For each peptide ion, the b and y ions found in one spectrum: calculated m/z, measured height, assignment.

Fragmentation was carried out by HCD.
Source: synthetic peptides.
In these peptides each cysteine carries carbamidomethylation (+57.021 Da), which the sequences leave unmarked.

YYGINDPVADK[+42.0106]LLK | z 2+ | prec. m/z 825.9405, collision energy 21
147.113;10 [y1]
260.197;7 [y2]
327.134;28 [b2]
373.281;5 [y3]
384.155;38 [b3]
463.289;4 [y8²⁺]
497.239;24 [b4]
543.386;8 [y4]
577.824;6 [y10²⁺]
611.282;15 [b5]
634.366;3 [y11²⁺]
658.413;11 [y5]
662.877;46 [y12²⁺]
696.346;2 [b12²⁺]
726.309;41 [b6]
729.451;19 [y6]
744.409;21 [y13²⁺]
828.519;5 [y7]
922.430;6 [b8]
925.572;100 [y8]
993.468;4 [b9]
1040.599;39 [y9]
1108.495;4 [b10]
1154.642;87 [y10]
1267.726;8 [y11]
1324.747;44 [y12]
1391.684;3 [b12]
1504.768;5 [b13]

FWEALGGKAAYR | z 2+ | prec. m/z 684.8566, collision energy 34
175.119;40 [y1]
334.155;56 [b2]
338.182;7 [y2]
361.701;6 [y7²⁺]
409.219;6 [y3]
418.243;9 [y8²⁺]
453.761;12 [y9²⁺]
463.198;29 [b3]
480.257;14 [y4]
518.283;11 [y10²⁺]
534.235;12 [b4]
608.352;4 [y5]
611.322;17 [y11²⁺]
647.319;3 [b5]
665.373;17 [y6]
722.394;100 [y7]
835.478;51 [y8]
906.516;60 [y9]
1035.558;86 [y10]
1221.637;5 [y11]

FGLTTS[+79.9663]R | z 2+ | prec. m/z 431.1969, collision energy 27
175.119;24 [y1]
205.097;100 [b2]
272.610;2 [y4²⁺]
318.181;18 [b3]
329.152;9 [y5²⁺]
342.117;3 [y2]
419.229;7 [b4]
443.165;9 [y3]
544.213;58 [y4]
657.297;26 [y5]
714.318;68 [y6]

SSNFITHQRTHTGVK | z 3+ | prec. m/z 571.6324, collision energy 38
147.113;45 [y1]
175.071;35 [b2]
246.181;10 [y2]
289.114;17 [b3]
303.203;24 [y3]
404.250;32 [y4]
436.183;11 [b4]
463.762;6 [y8²⁺]
532.291;38 [y9²⁺]
541.309;6 [y5]
582.815;100 [y10²⁺]
639.357;73 [y11²⁺]
642.357;7 [y6]
712.891;47 [y12²⁺]
769.913;30 [y13²⁺]
798.458;11 [y7]
813.429;6 [y14²⁺]
926.517;23 [y8]
1063.576;19 [y9]
1164.623;26 [y10]

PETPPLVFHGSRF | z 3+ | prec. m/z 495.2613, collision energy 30
227.103;30 [b2]
302.154;15 [y5²⁺]
328.150;12 [b3]
375.688;8 [y6²⁺]
425.222;4 [y7²⁺]
466.241;21 [y4]
481.764;2 [y8²⁺]
522.256;2 [b5]
530.290;25 [y9²⁺]
578.817;100 [y10²⁺]
603.300;21 [y5]
629.341;19 [y11²⁺]
635.340;10 [b6]
693.862;3 [y12²⁺]
734.408;5 [b7]
750.368;23 [y6]
849.437;10 [y7]
881.477;2 [b8]
962.521;3 [y8]
1059.573;17 [y9]
1156.626;1 [y10]

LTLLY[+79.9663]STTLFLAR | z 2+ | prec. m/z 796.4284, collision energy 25
175.119;7 [y1]
215.139;11 [b2]
246.156;12 [y2]
328.223;17 [b3]
359.240;12 [y3]
441.307;9 [b4]
506.309;26 [y4]
619.393;11 [y5]
632.820;48 [y10²⁺]
684.337;9 [b5]
689.363;100 [y11²⁺]
720.440;14 [y6]
739.886;12 [y12²⁺]
821.488;15 [y7]
908.520;45 [y8]
1151.550;87 [y9]
1233.617;2 [b10]
1264.634;43 [y10]
1377.718;12 [y11]

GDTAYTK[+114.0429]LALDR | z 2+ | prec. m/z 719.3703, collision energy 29
173.056;4 [b2]
175.119;24 [y1]
274.103;37 [b3]
290.146;21 [y2]
345.140;26 [b4]
403.230;30 [y3]
415.248;4 [y6²⁺]
465.772;16 [y7²⁺]
474.267;52 [y4]
508.204;11 [b5]
547.304;30 [y8²⁺]
582.822;8 [y9²⁺]
587.351;54 [y5]
609.251;7 [b6]
633.346;12 [y10²⁺]
690.859;5 [y11²⁺]
829.489;45 [y6]
851.389;5 [b7]
930.537;100 [y7]
964.473;5 [b8]
1035.510;4 [b9]
1093.600;74 [y8]
1148.595;2 [b10]
1164.637;17 [y9]
1265.685;2 [y10]

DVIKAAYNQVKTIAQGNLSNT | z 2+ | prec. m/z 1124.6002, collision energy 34
120.066;1 [y1]
215.103;100 [b2]
234.108;14 [y2]
321.140;12 [y3]
328.187;44 [b3]
456.282;15 [b4]
527.319;77 [b5]
548.267;10 [y5]
598.356;47 [b6]
605.289;8 [y6]
666.370;8 [b12²⁺]
722.912;2 [b13²⁺]
733.348;8 [y7]
761.419;16 [b7]
804.385;14 [y8]
822.459;2 [b15²⁺]
850.970;3 [b16²⁺]
875.462;6 [b8]
907.992;9 [b17²⁺]
917.469;2 [y9]
961.010;2 [y18²⁺]
964.534;5 [b18²⁺]
1003.521;9 [b9]
1008.050;2 [b19²⁺]
1017.553;2 [y19²⁺]
1018.516;3 [y10]
1065.071;3 [b20²⁺]
1102.589;15 [b10]
1146.611;12 [y11]
1230.684;7 [b11]
1245.680;4 [y12]
1331.732;4 [b12]
1373.738;2 [y13]
1444.816;3 [b13]

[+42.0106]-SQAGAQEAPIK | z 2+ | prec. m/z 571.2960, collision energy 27
147.113;40 [y1]
258.108;30 [b2]
329.146;45 [b3]
357.250;63 [y3]
386.167;43 [b4]
428.287;19 [y4]
457.204;17 [b5]
685.388;21 [y6]
714.305;14 [b7]
756.425;22 [y7]
813.446;100 [y8]
884.484;66 [y9]

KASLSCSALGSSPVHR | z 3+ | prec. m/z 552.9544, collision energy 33
175.119;12 [y1]
200.139;2 [b2]
244.147;2 [b5²⁺]
254.653;22 [y4²⁺]
287.171;1 [b3]
298.169;11 [y5²⁺]
312.178;7 [y2]
324.163;1 [b6²⁺]
341.685;4 [y6²⁺]
367.679;3 [b7²⁺]
370.196;12 [y7²⁺]
400.255;5 [b4]
403.197;5 [b8²⁺]
411.246;6 [y3]
426.738;10 [y8²⁺]
459.739;2 [b9²⁺]
487.287;3 [b5]
488.250;2 [b10²⁺]
508.299;52 [y4]
595.331;20 [y5]
629.304;3 [y12²⁺]
647.318;6 [b6]
682.363;25 [y6]
729.362;4 [y14²⁺]
734.350;18 [b7]
739.385;100 [y7]
764.880;4 [y15²⁺]
805.387;60 [b8]
852.469;27 [y8]
918.471;9 [b9]
923.506;4 [y9]
975.493;5 [b10]
1010.538;3 [y10]
1062.525;2 [b11]
1149.557;1 [b12]

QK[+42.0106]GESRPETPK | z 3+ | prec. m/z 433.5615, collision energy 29
147.113;6 [y1]
244.166;24 [y2]
286.158;2 [y5²⁺]
299.171;3 [b2]
345.213;4 [y3]
407.725;28 [y7²⁺]
413.214;2 [b7²⁺]
472.246;6 [y8²⁺]
477.736;2 [b8²⁺]
500.757;100 [y9²⁺]
528.259;4 [b9²⁺]
571.309;10 [y5]
576.786;15 [b10²⁺]
585.809;10 [y10²⁺]

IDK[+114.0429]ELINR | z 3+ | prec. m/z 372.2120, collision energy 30
175.119;42 [y1]
229.118;14 [b2]
289.162;77 [y2]
402.246;100 [y3]
443.759;6 [y6²⁺]
471.256;6 [b3]
515.330;53 [y4]
600.299;9 [b4]
644.373;57 [y5]
713.383;4 [b5]